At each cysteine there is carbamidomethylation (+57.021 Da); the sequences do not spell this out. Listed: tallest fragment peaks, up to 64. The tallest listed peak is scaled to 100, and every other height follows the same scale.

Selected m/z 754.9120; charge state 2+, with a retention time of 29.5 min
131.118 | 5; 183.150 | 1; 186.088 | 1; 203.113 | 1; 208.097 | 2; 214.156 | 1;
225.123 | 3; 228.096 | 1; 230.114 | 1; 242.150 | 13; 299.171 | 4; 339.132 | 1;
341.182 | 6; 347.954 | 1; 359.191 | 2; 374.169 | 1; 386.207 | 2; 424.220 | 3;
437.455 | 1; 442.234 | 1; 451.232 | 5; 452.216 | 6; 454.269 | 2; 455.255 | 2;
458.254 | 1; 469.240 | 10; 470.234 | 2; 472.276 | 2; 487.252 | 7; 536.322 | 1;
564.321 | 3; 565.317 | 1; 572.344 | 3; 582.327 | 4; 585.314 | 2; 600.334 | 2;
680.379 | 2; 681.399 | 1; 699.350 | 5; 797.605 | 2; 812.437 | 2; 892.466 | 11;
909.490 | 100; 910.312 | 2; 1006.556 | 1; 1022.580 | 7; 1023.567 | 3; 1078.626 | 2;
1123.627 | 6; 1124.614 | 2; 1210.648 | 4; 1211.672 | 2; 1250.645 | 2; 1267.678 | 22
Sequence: IQGSTIPINQARPN (confident)
Elemental formula: C64H109N21O21
Calculated monoisotopic mass: 1507.8107 Da
Share of listed intensity explained: 79%
Order taken from the database: I1-Q2, Q10-A11, P13-N14
Assigned peaks: y2 +PN 230.114, y5 +QAR 585.314, y6 +N 699.350, y7 +I 812.437, y8 +P 909.490, y8(2+) 455.255, y9 +I 1022.580, y11 +ST 1210.648, y12 +G 1267.678, b2 +IQ 242.150, b3 +G 299.171, b4 +S 386.207, b5 +T 487.252, b6 +I 600.334, b11 1123.627, y8-NH3 892.466, y12-NH3 1250.645, b2-NH3 225.123, b5-H2O 469.240, b5-NH3 470.234, b6-H2O 582.327, b13-NH3(2+) 680.379, a2 214.156, a6 572.344, internal QG 186.088, internal GSTI 359.191, internal QGST 374.169

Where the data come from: Species: Homo sapiens. How were the ions fragmented? By HCD.